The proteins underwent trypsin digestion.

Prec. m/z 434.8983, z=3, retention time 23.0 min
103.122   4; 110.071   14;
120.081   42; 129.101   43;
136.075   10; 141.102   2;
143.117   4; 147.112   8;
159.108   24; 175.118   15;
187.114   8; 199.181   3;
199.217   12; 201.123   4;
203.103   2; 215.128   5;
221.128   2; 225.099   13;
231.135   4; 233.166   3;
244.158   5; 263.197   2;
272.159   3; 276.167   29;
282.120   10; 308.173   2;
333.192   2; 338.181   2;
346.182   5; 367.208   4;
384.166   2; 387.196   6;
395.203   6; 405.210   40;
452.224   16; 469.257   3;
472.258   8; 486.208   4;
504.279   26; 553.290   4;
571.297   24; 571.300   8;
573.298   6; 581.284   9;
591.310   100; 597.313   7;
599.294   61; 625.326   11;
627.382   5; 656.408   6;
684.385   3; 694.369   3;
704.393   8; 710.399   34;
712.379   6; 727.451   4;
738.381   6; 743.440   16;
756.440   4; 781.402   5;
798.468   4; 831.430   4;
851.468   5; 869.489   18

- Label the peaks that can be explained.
  y1 175.118, y2 276.167, y3 405.210, y4 504.279, y5 591.310, y6 704.393, y7 851.468, b2 225.099, b3 282.120, b4 395.203, b5 452.224, b6 599.294, b7 712.379, y3-H2O 387.196, y5-H2O 573.298, b6-H2O 581.284, b7-H2O 694.369, b8-H2O 781.402, a4 367.208, a6 571.300, a7 684.385, int. IS 201.123, int. HGI 308.173, imm. H 110.071, imm. F 120.081

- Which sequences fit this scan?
  SHGIGFISVETR
Probability: 99%

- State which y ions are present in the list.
  y1, y2, y3, y4, y5, y6 and y7.

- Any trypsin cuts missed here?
  No.

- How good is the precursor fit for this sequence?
  With a calculated m/z of 434.8982, the error comes to +0.2 ppm.